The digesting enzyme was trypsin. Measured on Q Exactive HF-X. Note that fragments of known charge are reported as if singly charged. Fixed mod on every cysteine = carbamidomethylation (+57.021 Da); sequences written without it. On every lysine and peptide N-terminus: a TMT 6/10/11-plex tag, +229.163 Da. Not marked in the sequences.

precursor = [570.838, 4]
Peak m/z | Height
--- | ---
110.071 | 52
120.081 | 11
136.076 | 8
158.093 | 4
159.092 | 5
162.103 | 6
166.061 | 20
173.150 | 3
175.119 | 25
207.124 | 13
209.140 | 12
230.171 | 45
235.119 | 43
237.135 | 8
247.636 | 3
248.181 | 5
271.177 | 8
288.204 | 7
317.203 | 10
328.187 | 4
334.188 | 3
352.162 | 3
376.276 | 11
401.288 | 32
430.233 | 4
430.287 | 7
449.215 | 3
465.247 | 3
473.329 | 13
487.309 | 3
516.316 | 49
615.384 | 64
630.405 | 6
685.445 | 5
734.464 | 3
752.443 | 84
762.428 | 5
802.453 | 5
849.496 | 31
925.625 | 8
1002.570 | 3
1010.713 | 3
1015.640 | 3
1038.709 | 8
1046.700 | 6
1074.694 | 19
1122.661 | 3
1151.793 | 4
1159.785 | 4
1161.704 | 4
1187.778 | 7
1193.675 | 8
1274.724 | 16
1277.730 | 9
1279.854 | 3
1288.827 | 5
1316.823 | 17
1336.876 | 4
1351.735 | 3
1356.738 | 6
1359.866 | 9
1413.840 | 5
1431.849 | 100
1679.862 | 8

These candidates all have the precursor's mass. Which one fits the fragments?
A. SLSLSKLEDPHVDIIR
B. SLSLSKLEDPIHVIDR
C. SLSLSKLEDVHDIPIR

SLSLSKLEDPHVDIIR, listed as A. Matched b and y ions: 14 for A, 10 for B and 10 for C.

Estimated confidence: very strong, 99%
Fragment assignments: 110.071 [immonium H], 158.093 [y(1)-NH3], 175.119 [y(1)], 207.124 [int PH-CO], 209.140 [int HV-CO], 230.171 [whole tag], 235.119 [int PH], 237.135 [int HV], 271.177 [y(2)-NH3], 288.204 [y(2)], 317.203 [b(1)], 328.187 [int VDI], 334.188 [int PHV], 352.162 [int HVD], 401.288 [y(3)], 430.287 [b(2)], 449.215 [int DPHV], 465.247 [int HVDI], 516.316 [y(4)], 615.384 [y(5)], 630.405 [b(4)], 752.443 [y(6)], 849.496 [y(7)], 1046.700 [a(6)], 1074.694 [b(6)], 1159.785 [a(7)], 1187.778 [b(7)], 1288.827 [a(8)], 1316.823 [b(8)], 1413.840 [b(9)-H2O], 1431.849 [b(9)]